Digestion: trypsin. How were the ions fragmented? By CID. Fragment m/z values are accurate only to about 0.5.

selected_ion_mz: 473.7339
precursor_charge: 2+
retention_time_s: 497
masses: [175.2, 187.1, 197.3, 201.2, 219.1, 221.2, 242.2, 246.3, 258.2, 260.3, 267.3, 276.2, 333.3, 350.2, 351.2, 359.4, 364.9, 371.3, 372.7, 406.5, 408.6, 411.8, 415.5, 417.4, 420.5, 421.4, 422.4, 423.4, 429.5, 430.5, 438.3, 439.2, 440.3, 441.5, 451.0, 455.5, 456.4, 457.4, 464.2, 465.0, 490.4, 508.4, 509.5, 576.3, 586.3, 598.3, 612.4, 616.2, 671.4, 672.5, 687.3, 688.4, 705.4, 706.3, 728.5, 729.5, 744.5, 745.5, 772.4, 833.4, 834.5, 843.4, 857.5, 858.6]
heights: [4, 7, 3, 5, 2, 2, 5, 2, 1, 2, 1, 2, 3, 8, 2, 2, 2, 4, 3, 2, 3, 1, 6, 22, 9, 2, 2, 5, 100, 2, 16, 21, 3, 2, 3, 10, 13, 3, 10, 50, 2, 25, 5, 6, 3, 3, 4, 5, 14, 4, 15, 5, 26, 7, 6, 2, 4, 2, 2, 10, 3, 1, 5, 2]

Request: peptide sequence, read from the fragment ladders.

The precursor appears at m/z 473.7339 with charge 2+; its neutral mass is 945.453 Da.

y series, C-terminal end first, starting from the mass of water plus a proton (19.018):
y2 219.1: +200.1 = a gap (could be A + E, or C + P, or L/I + S, or T + V, in either order)
y3 276.2: +57.1 = G
y4 439.2: +163.0 = Y
y5 576.3: +137.1 = H
y6 705.4: +129.1 = E
y7 833.4: +128.0 = K/Q
MH+ minus the last y ion: 113.1 = L/I

In the b series, reading runs from the N-terminus and begins at a proton (1.007):
b2 242.2: +241.2 = a gap (could be K/Q + L/I, in either order)
b3 371.3: +129.1 = E
b4 508.4: +137.1 = H
b5 671.4: +163.0 = Y
b6 728.5: +57.1 = G
b7 857.5: +129.0 = E
Step from the last b ion to MH+ less water: 70.9 = A

It matches IKEHYGEA, which is 945.456 Da by calculation. The steps do not tell L from I or K from Q, so the letters chosen there are not shown by the ladders.

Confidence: 0.99
Marked peaks: 201.2 = y2-H2O, 219.1 = y2, 242.2 = b2, 276.2 = y3, 371.3 = b3, 417.4 = y7^2, 429.5 = b7^2, 439.2 = y4, 440.3 = y4 13C, 465.0 = parent-H2O^2, 490.4 = b4-H2O, 508.4 = b4, 509.5 = b4 13C, 576.3 = y5, 671.4 = b5, 672.5 = b5 13C, 687.3 = y6-H2O, 688.4 = y6-H2O 13C, 705.4 = y6, 706.3 = y6 13C, 728.5 = b6, 729.5 = b6 13C, 833.4 = y7, 834.5 = y7 13C, 857.5 = b7, 858.6 = b7 13C